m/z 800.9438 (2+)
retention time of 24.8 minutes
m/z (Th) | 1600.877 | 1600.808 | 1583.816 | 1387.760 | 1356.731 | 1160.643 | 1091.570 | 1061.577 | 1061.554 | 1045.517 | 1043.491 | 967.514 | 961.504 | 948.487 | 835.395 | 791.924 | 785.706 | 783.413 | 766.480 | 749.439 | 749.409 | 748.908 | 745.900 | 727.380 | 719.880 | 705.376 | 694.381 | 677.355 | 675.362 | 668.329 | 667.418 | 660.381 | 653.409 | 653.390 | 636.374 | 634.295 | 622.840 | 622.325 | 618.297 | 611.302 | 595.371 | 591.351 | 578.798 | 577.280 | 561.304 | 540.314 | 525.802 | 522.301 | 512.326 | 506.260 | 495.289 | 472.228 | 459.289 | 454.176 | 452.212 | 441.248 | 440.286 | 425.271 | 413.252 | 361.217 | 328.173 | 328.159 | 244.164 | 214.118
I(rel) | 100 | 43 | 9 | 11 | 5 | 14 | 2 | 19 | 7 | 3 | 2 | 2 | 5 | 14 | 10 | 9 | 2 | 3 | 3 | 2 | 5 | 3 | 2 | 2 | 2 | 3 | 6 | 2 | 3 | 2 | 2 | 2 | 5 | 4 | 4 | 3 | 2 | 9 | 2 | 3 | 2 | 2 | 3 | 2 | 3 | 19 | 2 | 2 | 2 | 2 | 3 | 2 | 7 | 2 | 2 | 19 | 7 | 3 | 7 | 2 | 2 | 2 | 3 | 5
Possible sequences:
1) NVNLVLLC[+57.0215]SEKPSK - 0.99
Modifications: carbamidomethylation on C8
Chemical formula: C69H121N19O22S
Precursor error: +4.8 ppm
Matched intensity: 61%
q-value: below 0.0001
Species: Mus musculus
Precursor neutral mass: 1599.873 Da
Residues the ladder does not order: N1-V2, S9-E10, K11-K14
Peak annotations: 459.289 y4 | 675.362 y6 | 835.395 y7 | 948.487 y8 | 1061.577 y9 | 1160.643 y10 | 1387.760 y12 | 694.381 y12++ | 214.118 b2 | 328.159 b3 | 441.248 b4 | 540.314 b5 | 653.390 b6 | 766.480 b7 | 522.301 b5-H2O | 636.374 b6-NH3 | 413.252 a4 | 791.924 precursor-H2O++ | 1600.877 precursor | 440.286 NLVL internal

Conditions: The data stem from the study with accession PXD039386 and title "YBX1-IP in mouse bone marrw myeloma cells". The sample derives from Mus musculus. Protein digestion was performed with trypsin. The fragmentation method was CID, and the measurements were made on Q Exactive HF.